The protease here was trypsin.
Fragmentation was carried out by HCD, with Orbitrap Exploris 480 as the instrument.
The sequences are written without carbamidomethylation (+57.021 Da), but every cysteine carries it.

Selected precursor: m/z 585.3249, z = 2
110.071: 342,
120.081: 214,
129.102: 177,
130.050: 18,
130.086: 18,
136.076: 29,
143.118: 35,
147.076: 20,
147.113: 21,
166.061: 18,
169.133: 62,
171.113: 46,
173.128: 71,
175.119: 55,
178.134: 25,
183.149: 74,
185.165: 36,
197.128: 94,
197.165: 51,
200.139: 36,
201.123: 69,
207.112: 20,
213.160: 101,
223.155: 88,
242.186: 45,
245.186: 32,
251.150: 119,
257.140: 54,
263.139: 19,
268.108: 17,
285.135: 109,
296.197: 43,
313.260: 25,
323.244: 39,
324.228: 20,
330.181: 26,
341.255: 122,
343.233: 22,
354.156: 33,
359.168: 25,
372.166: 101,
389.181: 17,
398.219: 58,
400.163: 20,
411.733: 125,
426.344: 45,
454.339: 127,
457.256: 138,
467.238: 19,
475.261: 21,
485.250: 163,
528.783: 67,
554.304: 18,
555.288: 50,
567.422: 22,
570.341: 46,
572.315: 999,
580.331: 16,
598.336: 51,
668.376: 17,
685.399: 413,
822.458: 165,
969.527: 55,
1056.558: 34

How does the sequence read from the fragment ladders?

At charge 2+, a precursor m/z of 585.3249 gives a neutral mass of 1168.635 Da.

The y ladder begins at 19.018 (water plus a proton) and is read from the C-terminus:
y1 175.119: +156.101 = R
y(n) 475.261: +300.142 = a gap that may be H + Y, or N + W (this step gives no order)
y(n) 572.315: +97.054 = P
y(n) 685.399: +113.084 = L/I
y(n) 822.458: +137.059 = H
y(n) 969.527: +147.069 = F
y(n) 1056.558: +87.031 = S
Remaining mass between the last y ion and MH+: 113.08 = L/I

b series, reading in from the N-terminus, initial value a proton (1.007):
b2 201.123: +200.116 = a gap that may be L/I + S, or T + V (this step gives no order)
b4 485.250: +284.127 = a gap that may be F + H (this step gives no order)
b5 598.336: +113.086 = L/I

What the steps support is LSFHLP[300.142 Da]R; they leave the rest open. Each L may be isoleucine.

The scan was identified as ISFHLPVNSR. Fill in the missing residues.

300.142 Da is VNS, whose residues add up to 300.143.
The whole peptide comes to 1168.635 Da, against 1168.635 measured.

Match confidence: 0.99
Peak labels: 110.071: imm. H | 120.081: imm. F | 169.133: int PV-CO | 173.128: a2 | 175.119: y1 | 197.128: int PV | 201.123: b2 | 223.155: int HL-CO | 251.150: int HL | 257.140: int FH-CO | 285.135: int FH | 330.181: b3-H2O | 354.156: int SFH-H2O | 359.168: y3-NH3 | 372.166: int SFH | 398.219: int FHL | 411.733: y7²⁺ | 457.256: y4-H2O | 467.238: b4-H2O | 475.261: y4 | 485.250: b4 | 528.783: y9²⁺ | 554.304: y5-H2O | 555.288: y5-NH3 | 570.341: a5 | 572.315: y5 | 598.336: b5 | 668.376: y6-NH3 | 685.399: y6 | 822.458: y7 | 969.527: y8 | 1056.558: y9